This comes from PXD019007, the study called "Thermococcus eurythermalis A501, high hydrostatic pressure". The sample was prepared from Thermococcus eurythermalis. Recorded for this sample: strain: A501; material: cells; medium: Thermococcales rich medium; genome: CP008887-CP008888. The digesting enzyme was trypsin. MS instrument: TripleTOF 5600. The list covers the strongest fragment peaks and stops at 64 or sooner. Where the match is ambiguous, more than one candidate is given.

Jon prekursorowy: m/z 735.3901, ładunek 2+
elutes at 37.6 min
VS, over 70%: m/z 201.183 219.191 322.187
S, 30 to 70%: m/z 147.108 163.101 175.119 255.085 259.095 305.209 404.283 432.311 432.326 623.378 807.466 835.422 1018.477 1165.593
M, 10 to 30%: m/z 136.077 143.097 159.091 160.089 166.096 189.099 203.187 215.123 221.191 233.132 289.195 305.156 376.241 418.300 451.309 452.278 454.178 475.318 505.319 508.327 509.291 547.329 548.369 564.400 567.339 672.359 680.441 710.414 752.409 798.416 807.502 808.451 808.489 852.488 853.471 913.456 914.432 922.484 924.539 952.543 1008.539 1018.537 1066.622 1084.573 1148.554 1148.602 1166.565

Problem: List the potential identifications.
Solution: [iTRAQ8plex]-FGYYVVDFR
Estimated probability: 0.99
Alternative assignments: n/a

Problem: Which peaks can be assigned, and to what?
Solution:
175.119 → y1
322.187 → y2
798.416 → y6
452.278 → b1
672.359 → b3
835.422 → b4
1148.602 → b7
305.156 → y2-NH3
136.077 → immonium Y

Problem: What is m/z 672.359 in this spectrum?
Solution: Peak m/z 672.359 -> b3: the first 3 residues (FGY), charge 1+.

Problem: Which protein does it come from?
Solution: TldD-like protein (TEU_09320, A0A097QVK9), residues 364 to 372.